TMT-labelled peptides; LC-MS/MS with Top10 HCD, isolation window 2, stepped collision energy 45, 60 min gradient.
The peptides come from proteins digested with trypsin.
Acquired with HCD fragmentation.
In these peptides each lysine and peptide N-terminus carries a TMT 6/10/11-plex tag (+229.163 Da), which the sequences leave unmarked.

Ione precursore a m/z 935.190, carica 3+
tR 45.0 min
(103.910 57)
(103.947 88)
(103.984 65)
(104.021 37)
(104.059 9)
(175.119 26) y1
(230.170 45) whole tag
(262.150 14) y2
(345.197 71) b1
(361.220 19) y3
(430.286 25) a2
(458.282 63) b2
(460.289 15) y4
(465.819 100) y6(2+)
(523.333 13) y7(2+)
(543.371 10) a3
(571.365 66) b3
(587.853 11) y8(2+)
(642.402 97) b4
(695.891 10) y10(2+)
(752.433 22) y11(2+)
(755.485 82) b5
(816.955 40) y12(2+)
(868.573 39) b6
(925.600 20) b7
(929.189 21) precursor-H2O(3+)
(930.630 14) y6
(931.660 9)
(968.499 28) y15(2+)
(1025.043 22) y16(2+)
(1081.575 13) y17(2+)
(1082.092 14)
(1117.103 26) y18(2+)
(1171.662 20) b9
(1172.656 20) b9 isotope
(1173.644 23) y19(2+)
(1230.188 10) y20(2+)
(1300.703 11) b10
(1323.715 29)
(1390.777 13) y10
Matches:
- DIIAILGMDELSEEDKLVVSR: 90%
Formula: C117[13C]8H213N27[15N]2O40S | Calculated mass: 2802.5454 Da | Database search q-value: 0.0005 | Precursor neutral mass: 2802.548 Da | Stretches of unproven order: M8-D9, S12-E13, K16-L17